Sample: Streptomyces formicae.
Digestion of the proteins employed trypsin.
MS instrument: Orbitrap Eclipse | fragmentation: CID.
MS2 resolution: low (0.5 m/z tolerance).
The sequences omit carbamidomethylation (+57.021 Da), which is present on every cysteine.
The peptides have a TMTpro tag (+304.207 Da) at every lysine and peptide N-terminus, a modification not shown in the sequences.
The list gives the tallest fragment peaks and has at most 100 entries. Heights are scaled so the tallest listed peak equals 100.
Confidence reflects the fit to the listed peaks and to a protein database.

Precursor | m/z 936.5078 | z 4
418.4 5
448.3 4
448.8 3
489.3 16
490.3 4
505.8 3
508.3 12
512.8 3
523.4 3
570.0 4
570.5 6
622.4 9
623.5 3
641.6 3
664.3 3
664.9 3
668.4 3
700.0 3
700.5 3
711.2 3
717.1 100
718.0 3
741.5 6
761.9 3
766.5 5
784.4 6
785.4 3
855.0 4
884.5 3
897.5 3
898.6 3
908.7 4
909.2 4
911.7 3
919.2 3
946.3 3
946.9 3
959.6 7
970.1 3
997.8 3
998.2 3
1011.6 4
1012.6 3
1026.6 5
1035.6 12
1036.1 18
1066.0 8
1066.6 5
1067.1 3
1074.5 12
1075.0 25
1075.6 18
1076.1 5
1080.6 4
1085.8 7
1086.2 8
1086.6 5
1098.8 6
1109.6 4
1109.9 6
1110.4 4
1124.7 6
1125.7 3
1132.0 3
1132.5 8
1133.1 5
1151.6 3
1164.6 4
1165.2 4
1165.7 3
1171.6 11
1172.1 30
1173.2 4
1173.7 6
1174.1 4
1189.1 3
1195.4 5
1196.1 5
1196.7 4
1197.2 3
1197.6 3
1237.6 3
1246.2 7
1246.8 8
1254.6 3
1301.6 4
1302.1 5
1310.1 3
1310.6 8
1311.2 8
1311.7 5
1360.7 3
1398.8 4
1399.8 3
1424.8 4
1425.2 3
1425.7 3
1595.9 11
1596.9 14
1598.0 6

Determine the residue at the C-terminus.
Arginine (R)

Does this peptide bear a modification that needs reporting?
Modifications to report: none.

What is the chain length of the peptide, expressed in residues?
Its length is 31 residues.

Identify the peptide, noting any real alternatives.
  IAPPTINIENLDPEVDADIIRDEARPLPEGR 0.99

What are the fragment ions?
b1+ 418.4, b2+ 489.3, b2+ iso1 490.3, y6+ 668.4, y19+++ 717.1, b5-H2O+ 766.5, b5+ 784.4, b5+ iso1 785.4, b6+ 897.5, b7+ 1011.6, b7+ iso1 1012.6, y19++ 1075.0, b8+ 1124.7, b8+ iso1 1125.7, b29+++ 1171.6, y23++ 1310.6, b12+ 1595.9, b12+ iso1 1596.9

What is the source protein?
3-oxoacyl-[acyl-carrier-protein] synthase 2 (KY5_2468, A0A291Q7I7), residues 368 to 398.

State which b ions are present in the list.
b1, b2, b5, b6, b7, b8, b12 and b29.

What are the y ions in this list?
y6, y19 and y23.

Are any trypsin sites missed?
1: after R21.